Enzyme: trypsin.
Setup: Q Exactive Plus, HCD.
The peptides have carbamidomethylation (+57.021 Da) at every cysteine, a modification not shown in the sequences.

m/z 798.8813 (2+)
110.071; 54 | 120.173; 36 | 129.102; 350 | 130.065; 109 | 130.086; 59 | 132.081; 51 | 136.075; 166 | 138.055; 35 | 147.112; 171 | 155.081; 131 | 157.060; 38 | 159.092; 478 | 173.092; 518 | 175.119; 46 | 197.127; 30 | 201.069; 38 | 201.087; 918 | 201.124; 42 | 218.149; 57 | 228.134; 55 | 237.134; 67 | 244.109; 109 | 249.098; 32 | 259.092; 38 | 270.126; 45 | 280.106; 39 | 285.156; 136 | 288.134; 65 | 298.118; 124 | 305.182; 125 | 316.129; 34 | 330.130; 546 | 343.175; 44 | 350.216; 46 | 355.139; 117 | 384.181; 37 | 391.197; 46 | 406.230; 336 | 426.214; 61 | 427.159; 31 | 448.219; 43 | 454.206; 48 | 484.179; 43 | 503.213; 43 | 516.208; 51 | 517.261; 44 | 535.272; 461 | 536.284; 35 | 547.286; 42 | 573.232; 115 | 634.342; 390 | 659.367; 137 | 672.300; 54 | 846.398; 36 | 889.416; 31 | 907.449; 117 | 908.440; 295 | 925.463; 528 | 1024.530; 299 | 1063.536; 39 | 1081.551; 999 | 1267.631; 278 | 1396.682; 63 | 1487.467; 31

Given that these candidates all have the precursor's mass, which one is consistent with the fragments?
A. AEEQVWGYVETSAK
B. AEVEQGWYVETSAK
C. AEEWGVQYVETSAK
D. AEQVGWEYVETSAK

C, AEEWGVQYVETSAK.

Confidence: 99%
Peak assignments: y1-H2O 129.102 | y1-NH3 130.086 | Y immonium 136.075 | y1 147.112 | W immonium 159.092 | a2 173.092 | b2 201.087 | y2-NH3 201.124 | y2 218.149 | VQ internal 228.134 | WG internal 244.109 | EE internal 259.092 | GVQ internal 285.156 | EW-CO internal 288.134 | EW-H2O internal 298.118 | y3 305.182 | EW internal 316.129 | b3 330.130 | WGV internal 343.175 | VQY internal 391.197 | y4 406.230 | GVQY internal 448.219 | b4 516.208 | y5-H2O 517.261 | y5 535.272 | b5 573.232 | y6 634.342 | b6 672.300 | y8-H2O 907.449 | y8-NH3 908.440 | y8 925.463 | y9 1024.530 | y10-H2O 1063.536 | y10 1081.551 | y11 1267.631 | y12 1396.682